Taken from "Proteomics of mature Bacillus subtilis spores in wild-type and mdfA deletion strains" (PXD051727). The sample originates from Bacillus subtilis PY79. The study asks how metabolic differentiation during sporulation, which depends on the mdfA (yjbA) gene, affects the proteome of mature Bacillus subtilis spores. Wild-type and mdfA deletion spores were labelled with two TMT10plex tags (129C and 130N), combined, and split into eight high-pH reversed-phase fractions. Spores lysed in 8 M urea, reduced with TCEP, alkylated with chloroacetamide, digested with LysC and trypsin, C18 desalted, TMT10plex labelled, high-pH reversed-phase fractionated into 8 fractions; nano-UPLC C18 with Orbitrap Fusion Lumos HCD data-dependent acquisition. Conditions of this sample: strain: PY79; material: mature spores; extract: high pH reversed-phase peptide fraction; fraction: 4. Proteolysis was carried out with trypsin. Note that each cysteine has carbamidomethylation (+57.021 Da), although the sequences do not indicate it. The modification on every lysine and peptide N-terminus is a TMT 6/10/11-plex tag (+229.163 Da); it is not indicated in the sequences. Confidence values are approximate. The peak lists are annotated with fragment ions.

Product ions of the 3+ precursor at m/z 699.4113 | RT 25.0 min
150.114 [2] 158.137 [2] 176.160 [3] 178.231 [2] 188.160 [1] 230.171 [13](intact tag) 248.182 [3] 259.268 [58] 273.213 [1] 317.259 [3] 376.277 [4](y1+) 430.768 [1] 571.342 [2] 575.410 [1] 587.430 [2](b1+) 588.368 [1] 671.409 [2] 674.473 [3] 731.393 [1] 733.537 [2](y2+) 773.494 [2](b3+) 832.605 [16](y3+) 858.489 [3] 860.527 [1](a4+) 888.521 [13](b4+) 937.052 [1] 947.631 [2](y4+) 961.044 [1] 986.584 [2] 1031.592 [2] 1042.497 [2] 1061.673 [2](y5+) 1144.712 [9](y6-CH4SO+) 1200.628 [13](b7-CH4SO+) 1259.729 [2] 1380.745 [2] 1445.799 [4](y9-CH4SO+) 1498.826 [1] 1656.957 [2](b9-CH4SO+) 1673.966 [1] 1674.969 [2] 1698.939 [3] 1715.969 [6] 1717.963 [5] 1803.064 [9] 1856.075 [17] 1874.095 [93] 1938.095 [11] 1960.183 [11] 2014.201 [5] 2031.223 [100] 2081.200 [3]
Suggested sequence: KGEDM(+15.99)NDVKK - probable
Formula: C79[13C]16H162N18[15N]4O27S | Precursor error: +0.1 ppm | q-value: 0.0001 | Species: Bacillus subtilis